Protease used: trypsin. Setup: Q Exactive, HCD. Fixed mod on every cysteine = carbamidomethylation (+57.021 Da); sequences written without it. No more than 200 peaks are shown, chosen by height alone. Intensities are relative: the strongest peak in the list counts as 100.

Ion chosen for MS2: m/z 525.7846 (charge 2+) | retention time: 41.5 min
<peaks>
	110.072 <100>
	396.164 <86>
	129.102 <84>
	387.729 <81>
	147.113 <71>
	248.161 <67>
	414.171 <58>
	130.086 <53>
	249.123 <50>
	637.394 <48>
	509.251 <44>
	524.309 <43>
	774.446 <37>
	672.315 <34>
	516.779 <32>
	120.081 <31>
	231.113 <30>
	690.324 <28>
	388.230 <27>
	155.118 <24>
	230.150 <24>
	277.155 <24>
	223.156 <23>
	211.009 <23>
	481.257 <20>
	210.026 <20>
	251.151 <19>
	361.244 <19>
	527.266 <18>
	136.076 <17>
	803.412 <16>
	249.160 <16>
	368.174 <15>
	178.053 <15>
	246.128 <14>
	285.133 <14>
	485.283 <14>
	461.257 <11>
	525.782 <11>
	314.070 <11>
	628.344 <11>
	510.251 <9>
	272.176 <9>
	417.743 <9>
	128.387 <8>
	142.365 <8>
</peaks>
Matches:
1. EFHIYLTK (0.99)
Elemental formula: C51H75N11O13
Calculated monoisotopic mass: 1049.5546 Da
Error: +0.1 ppm
Explained intensity: 79%
Labelled peaks: imm. H (110.072), imm. F (120.081), y1-H2O (129.102), y1-NH3 (130.086), imm. Y (136.076), y1 (147.113), internal HI-CO (223.156), y2-H2O (230.150), y2 (248.161), a2 (249.123), internal IY-CO (249.160), internal HI (251.151), internal IY (277.155), internal FH (285.133), y3 (361.244), y6²⁺ (387.729), y6²⁺ iso1 (388.230), b3-H2O (396.164), b3 (414.171), y7²⁺ (461.257), b4-H2O (509.251), b4-H2O iso1 (510.251), p-H2O²⁺ (516.779), p²⁺ (525.782), y5 (637.394), b5-H2O (672.315), b5 (690.324), y6 (774.446), b6 (803.412)